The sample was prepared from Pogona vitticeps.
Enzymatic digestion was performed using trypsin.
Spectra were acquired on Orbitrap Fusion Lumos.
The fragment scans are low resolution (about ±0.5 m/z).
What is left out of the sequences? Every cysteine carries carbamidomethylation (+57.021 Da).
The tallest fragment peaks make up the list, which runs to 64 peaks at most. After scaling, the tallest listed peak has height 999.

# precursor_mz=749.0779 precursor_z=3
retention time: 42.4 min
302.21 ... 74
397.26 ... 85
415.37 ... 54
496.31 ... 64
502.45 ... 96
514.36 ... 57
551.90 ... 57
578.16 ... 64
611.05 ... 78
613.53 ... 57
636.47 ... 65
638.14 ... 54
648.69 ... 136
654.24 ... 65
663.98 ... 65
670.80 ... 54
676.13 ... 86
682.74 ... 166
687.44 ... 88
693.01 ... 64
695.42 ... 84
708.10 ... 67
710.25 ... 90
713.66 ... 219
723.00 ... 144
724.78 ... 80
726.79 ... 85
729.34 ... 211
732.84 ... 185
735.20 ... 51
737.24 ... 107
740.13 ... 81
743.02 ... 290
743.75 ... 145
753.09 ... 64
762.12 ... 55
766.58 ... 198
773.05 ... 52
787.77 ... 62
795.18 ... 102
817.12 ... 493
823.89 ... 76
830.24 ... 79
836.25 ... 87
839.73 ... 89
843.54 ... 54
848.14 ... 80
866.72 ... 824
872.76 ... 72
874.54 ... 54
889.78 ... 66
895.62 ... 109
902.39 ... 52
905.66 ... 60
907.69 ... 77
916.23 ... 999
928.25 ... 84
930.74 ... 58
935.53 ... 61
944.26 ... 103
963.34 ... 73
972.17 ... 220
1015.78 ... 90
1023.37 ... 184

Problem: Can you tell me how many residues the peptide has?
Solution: Length: 21 residues.

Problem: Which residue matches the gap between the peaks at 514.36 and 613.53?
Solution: The gap amounts to 99.17; the matching residue is valine (V) at residue mass 99.07.

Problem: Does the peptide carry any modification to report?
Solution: Modifications to report: none.

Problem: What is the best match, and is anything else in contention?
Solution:
* EATIVVTSATGKAREQEVISR - 0.99

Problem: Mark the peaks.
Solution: 397.26 = b4-H2O; 415.37 = b4; 496.31 = b5-H2O; 514.36 = b5; 613.53 = b6; 682.74 = y19+++; 687.44 = y12++; 723.00 = y13++; 766.58 = y14++; 817.12 = y15++; 866.72 = y16++; 916.23 = y17++; 1023.37 = y19++

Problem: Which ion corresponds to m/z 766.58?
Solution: The identity of the m/z 766.58 peak is y14++: the last 14 residues (SATGKAREQEVISR), charge 2+.

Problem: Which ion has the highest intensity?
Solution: Peak at m/z 916.23, assigned y17++: the last 17 residues (VVTSATGKAREQEVISR), charge 2+.